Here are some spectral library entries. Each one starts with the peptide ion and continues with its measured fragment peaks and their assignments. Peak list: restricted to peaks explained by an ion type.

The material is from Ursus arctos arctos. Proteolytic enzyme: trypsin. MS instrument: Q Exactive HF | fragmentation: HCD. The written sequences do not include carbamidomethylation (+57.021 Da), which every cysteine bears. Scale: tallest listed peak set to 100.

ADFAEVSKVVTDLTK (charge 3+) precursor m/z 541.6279
120.081 100 imm F
129.103 42 y1-18
130.087 12 y1-17
147.113 19 y1
159.077 32 a2
173.092 9 AE-28 internal
187.072 28 b2
191.118 17 FA-28 internal
201.087 17 AE internal
201.123 12 VT internal
216.135 15 SK internal
219.113 23 FA internal
235.108 15 DF-28 internal
248.161 23 y2
263.103 12 DF internal
300.158 5 AEV internal
315.204 5 VSK internal
334.140 14 b3
348.156 21 FAE internal
361.247 16 y3
447.226 5 FAEV internal
452.280 5 y8^2
463.182 6 DFAE internal
476.273 8 y4
495.796 8 y9^2
577.320 27 y5
600.845 8 y11-18^2
609.851 16 y11^2
645.371 19 y12^2
676.389 32 y6
718.903 14 y13^2
757.448 6 y7-18
775.458 35 y7
903.561 10 y8
972.565 5 y9-18
990.583 34 y9
1089.659 10 y10
1218.701 6 y11
P(correct): 99%

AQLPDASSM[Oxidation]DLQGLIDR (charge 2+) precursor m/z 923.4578
175.119 18 y1
183.077 22 b2-17
185.092 5 PD-28 internal
200.103 100 b2
213.087 18 PD internal
284.125 16 PDA internal
290.146 12 y2
313.187 14 b3
326.172 4 LPD internal
371.156 7 PDAS internal
397.209 2 LPDA internal
403.230 15 y3
516.314 4 y4
568.313 3 a6
573.337 27 y5
596.302 3 b6
684.369 4 y6-17
701.395 16 y6
735.366 13 y14-64^2
758.359 9 y14-18^2
767.365 43 y14^2
791.909 5 y15-64^2
814.480 23 y7
823.908 11 y15^2
929.507 15 y8
1012.541 7 y9-64
1076.542 7 y9
1099.577 16 y10-64
1163.572 16 y10
1186.608 17 y11-64
1250.605 20 y11
1257.646 13 y12-64
1321.645 14 y12
1372.673 8 y13-64
1436.669 10 y13
1469.725 52 y14-64
1515.709 3 y14-18
1533.725 43 y14
1582.811 5 y15-64
1646.803 4 y15
P(correct): 99%